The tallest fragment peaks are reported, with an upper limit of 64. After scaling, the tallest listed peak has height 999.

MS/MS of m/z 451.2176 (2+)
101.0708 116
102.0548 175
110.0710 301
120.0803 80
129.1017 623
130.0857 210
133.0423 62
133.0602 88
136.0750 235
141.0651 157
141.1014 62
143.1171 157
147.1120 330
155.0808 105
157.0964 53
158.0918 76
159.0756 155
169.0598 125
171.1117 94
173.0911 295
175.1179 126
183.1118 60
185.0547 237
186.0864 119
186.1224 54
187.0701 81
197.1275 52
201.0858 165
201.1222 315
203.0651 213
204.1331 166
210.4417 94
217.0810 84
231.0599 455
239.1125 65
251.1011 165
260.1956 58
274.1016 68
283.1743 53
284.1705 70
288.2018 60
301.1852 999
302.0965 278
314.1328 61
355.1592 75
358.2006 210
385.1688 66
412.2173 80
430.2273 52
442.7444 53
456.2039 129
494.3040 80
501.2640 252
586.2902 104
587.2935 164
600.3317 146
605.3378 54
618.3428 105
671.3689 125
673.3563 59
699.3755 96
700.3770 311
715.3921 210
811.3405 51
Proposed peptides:
1) DDAVAEPGK (confident)
Elemental formula: C37H60N10O16; Calculated mass: 900.4189 Da; Error: +2.0 ppm; Explained intensity: 43%; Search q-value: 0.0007; Neutral mass: 900.421 Da; Stretches of unproven order: none
Ions assigned:
102.05 imm(E)
129.10 y(1)-H2O
130.09 y(1)-NH3
147.11 y(1)
186.12 y(2)-H2O
203.07 a(2)
204.13 y(2)
231.06 b(2)
274.10 a(3)
283.17 y(3)-H2O
301.19 y(3)
302.10 b(3)
355.16 internal AEPG
412.22 y(4)-H2O
430.23 y(4)
501.26 y(5)
600.33 y(6)
671.37 y(7)

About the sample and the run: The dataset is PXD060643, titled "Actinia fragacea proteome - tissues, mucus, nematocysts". Sampled organism(s): Actinia fragacea. Recorded for this sample: extract: SDT buffer protein extract, trypsin digest. The sample was digested using trypsin. Acquired on Q Exactive HF.